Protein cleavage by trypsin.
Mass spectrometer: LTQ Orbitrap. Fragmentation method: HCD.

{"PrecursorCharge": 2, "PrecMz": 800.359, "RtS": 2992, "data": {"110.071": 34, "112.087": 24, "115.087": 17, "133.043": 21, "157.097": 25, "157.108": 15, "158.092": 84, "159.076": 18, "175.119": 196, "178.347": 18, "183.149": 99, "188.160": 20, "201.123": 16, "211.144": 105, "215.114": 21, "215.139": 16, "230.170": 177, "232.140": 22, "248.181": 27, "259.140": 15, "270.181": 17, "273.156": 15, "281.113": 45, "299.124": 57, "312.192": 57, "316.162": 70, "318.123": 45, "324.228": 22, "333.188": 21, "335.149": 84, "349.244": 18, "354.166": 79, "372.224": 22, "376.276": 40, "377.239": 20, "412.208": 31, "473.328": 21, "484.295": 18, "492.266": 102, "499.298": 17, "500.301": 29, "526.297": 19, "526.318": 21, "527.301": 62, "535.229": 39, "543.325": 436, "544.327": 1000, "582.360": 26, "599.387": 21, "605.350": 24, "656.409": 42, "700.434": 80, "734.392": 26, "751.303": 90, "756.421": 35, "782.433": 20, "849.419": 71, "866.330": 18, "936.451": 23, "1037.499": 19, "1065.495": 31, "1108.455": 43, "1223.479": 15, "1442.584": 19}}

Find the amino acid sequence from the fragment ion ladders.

Precursor neutral mass is 1598.703 Da (m/z 800.359, charge state 2+).

The y ladder begins at 19.018 (water plus a proton) and is read from the C-terminus:
y1 175.119: +156.101 = R
y2 335.149: +160.030 = C(+57.02)
y4 535.229: +200.080 = perhaps A + E (order unknown)
y6 751.303: +216.074 = perhaps D + T, or E + S (order unknown)
y7 866.330: +115.027 = D
y9 1108.455: +242.125 = perhaps E + L/I (order unknown)
y10 1223.479: +115.024 = D
From: last y ion; to: whole peptide (MH+); difference: 376.23 = F with the terminal +229.16

b series from the N-terminal end, starting value H+ (1.007):
b1 377.239: +376.232 = F with the terminal +229.16
b2 492.266: +115.027 = D
b3 605.350: +113.084 = L/I
b4 734.392: +129.042 = E
b5 849.419: +115.027 = D
b6 936.451: +87.032 = S
b7 1065.495: +129.044 = E

That gives [TMT6plex]-FDLEDSE[200.080 Da]C[Carbamidomethyl]R; these steps do not settle the rest. Each L may be isoleucine.

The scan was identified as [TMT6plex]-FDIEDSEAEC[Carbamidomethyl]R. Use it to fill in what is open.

200.080 = AE (calculated 200.080)
Calculated mass 1598.709 Da; observed 1598.703 Da.

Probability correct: 0.99
Fragment annotation:
y1	175.119
y2	335.149
y4	535.229
y6	751.303
y7	866.330
y9	1108.455
y10	1223.479
b1	377.239
b2	492.266
b3	605.350
b4	734.392
b5	849.419
b6	936.451
b7	1065.495
y1-H2O	157.108
y1-NH3	158.092
y2-NH3	318.123
a1	349.244
a7	1037.499
imm R-NH3	112.087
imm C(cam)	133.043
cleaved tag	230.170